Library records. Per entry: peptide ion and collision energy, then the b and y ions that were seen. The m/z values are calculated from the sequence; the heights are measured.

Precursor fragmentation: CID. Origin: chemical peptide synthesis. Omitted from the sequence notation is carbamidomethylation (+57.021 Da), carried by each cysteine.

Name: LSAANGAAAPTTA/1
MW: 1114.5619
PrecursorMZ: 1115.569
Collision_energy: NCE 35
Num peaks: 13
389.203 71 y_4
457.241 24 b_5
460.240 119 y_5
514.262 12 b_6
531.277 12 y_6
585.299 48 b_7
656.336 238 b_8
659.336 12 y_8
727.373 999 b_9
773.379 71 y_9
824.426 48 b_10
925.474 131 b_11
1026.521 511 b_12

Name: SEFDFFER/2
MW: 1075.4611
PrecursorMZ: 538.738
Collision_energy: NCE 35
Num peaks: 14
175.119 20 y_1
217.082 380 b_2
304.162 50 y_2
364.150 80 b_3
430.701 130 y_6++
451.230 160 y_3
479.177 80 b_4
495.222 20 y_7++
598.298 140 y_4
626.246 70 b_5
713.325 270 y_5
773.314 30 b_6
860.394 999 y_6
902.357 30 b_7

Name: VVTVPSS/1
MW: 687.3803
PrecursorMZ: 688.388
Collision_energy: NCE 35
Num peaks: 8
199.144 42 b_2
290.135 999 y_3
300.192 181 b_3
389.203 64 y_4
399.260 701 b_4
490.251 74 y_5
496.313 32 b_5
583.345 64 b_6

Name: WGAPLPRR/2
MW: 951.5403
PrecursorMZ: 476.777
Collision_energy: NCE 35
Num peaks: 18
175.119 457 y_1
244.108 771 b_2
271.182 114 y_4++
315.145 657 b_3
319.708 999 y_5++
331.220 29 y_2
355.227 828 y_6++
383.738 428 y_7++
389.722 200 b_7++
412.198 171 b_4
428.273 628 y_3
525.282 143 b_5
541.357 171 y_4
622.335 200 b_6
638.410 828 y_5
709.447 114 y_6
766.468 200 y_7
778.436 657 b_7

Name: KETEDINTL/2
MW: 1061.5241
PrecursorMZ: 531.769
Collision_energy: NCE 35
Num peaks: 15
233.150 160 y_2
258.145 20 b_2
347.193 200 y_3
359.193 50 b_3
415.698 30 b_7++
460.277 40 y_4
466.222 999 b_8++
488.235 120 b_4
575.304 60 y_5
603.262 230 b_5
704.346 30 y_6
716.346 679 b_6
805.394 30 y_7
830.389 380 b_7
931.437 390 b_8

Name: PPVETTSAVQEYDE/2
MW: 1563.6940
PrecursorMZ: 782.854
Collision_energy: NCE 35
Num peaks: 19
263.087 100 y_2
294.181 40 b_3
423.224 60 b_4
426.151 180 y_3
524.271 50 b_5
555.193 210 y_4
625.319 100 b_6
683.252 649 y_5
712.351 80 b_7
853.357 60 y_7
882.457 999 b_9
940.389 90 y_8
1010.515 500 b_10
1041.437 40 y_9
1139.558 509 b_11
1142.485 30 y_10
1271.527 40 y_11
1302.621 290 b_12
1417.648 60 b_13

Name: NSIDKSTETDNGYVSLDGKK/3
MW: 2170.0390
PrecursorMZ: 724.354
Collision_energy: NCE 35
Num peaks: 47
275.208 48 y_2
279.648 48 b_5++
280.674 24 y_5++
315.166 143 b_3
323.164 119 b_6++
324.190 71 y_6++
332.229 166 y_3
373.688 119 b_7++
430.193 143 b_4
438.209 71 b_8++
447.256 214 y_4
455.256 119 y_8++
483.766 285 y_9++
488.733 95 b_9++
540.788 262 y_10++
546.246 143 b_10++
558.288 119 b_5
560.340 357 y_5
598.301 262 y_11++
603.268 166 b_11++
631.778 476 b_12++
645.320 190 b_6
647.372 999 y_6
648.825 619 y_12++
713.346 785 y_13++
746.368 951 b_7
762.844 143 b_14++
763.870 262 y_14++
806.360 95 b_15++
807.386 452 y_15++
862.902 143 b_16++
871.434 262 y_16++
875.411 285 b_8
909.504 214 y_8
920.416 380 b_17++
928.947 690 y_17++
948.927 214 b_18++
966.525 309 y_9
976.458 262 b_9
985.489 476 y_18++
1012.974 119 b_19++
1029.005 95 y_19++
1080.568 166 y_10
1091.485 238 b_10
1195.595 95 y_11
1205.528 143 b_11
1262.550 119 b_12

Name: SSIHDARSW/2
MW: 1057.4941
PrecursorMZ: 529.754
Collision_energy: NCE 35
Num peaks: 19
175.071 10 b_2
205.097 20 y_1
270.624 50 b_5++
292.129 40 y_2
384.193 50 b_7++
386.180 999 y_6++
425.214 150 b_4
427.709 80 b_8++
442.722 320 y_7++
448.230 90 y_3
486.238 80 y_8++
519.267 240 y_4
540.241 90 b_5
611.278 20 b_6
634.294 539 y_5
767.379 40 b_7
771.353 320 y_6
854.411 20 b_8
884.437 30 y_7

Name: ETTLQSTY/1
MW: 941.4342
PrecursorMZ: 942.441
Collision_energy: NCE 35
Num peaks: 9
283.129 15 y_2
332.145 45 b_3
445.229 194 b_4
498.219 567 y_4
573.288 879 b_5
611.304 253 y_5
660.320 373 b_6
712.351 209 y_6
761.368 999 b_7

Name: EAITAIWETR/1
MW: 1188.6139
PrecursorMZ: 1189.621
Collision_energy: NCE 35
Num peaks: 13
405.209 30 y_3
415.219 10 b_4
486.256 100 b_5
591.289 130 y_4
599.340 90 b_6
704.373 80 y_5
775.410 170 y_6
785.419 100 b_7
876.457 100 y_7
914.462 90 b_8
989.541 80 y_8
1015.509 80 b_9
1060.579 999 y_9